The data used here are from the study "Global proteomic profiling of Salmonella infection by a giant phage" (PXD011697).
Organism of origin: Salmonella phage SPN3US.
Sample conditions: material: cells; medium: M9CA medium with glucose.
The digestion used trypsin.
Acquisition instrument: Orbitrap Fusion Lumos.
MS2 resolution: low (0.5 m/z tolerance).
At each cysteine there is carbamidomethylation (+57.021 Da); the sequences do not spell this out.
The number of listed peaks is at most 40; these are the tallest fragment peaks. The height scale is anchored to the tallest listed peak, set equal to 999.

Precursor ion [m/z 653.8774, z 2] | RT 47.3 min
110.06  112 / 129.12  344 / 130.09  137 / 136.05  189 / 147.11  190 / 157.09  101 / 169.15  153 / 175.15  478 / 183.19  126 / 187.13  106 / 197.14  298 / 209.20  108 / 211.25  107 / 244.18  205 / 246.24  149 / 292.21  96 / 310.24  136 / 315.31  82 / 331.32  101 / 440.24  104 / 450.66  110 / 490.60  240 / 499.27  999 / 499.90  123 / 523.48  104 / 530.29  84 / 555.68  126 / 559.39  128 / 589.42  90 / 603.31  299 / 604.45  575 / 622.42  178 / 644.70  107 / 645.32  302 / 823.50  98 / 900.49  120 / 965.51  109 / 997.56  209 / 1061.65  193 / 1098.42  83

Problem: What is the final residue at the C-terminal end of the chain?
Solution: The residue is arginine (R).

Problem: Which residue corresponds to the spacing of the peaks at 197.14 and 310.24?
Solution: With a residue mass of 113.08, leucine or isoleucine (L/I) matches the gap of 113.10.

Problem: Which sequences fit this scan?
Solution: VPLPPLTEERR
Confidence: 99%
Close rivals: none in contention

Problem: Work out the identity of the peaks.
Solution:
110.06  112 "?" / 129.12  344 "?" / 130.09  137 "?" / 136.05  189 "?" / 147.11  190 "?" / 157.09  101 "y1-H2O+" / 169.15  153 "a2+" / 175.15  478 "y1+" / 183.19  126 "?" / 187.13  106 "?" / 197.14  298 "b2+" / 209.20  108 "?" / 211.25  107 "?" / 244.18  205 "?" / 246.24  149 "?" / 292.21  96 "b3-H2O+" / 310.24  136 "b3+" / 315.31  82 "?" / 331.32  101 "y2+" / 440.24  104 "?" / 450.66  110 "?" / 490.60  240 "?" / 499.27  999 "y8++" / 499.90  123 "?" / 523.48  104 "?" / 530.29  84 "?" / 555.68  126 "?" / 559.39  128 "?" / 589.42  90 "y4+" / 603.31  299 "?" / 604.45  575 "y10++" / 622.42  178 "?" / 644.70  107 "?" / 645.32  302 "precursor-H2O++" / 823.50  98 "?" / 900.49  120 "y7+" / 965.51  109 "?" / 997.56  209 "y8+" / 1061.65  193 "?" / 1098.42  83 "?"

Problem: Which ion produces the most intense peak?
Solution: That's y8++ at m/z 499.27, in other words the last 8 residues (PPLTEERR), charge 2+.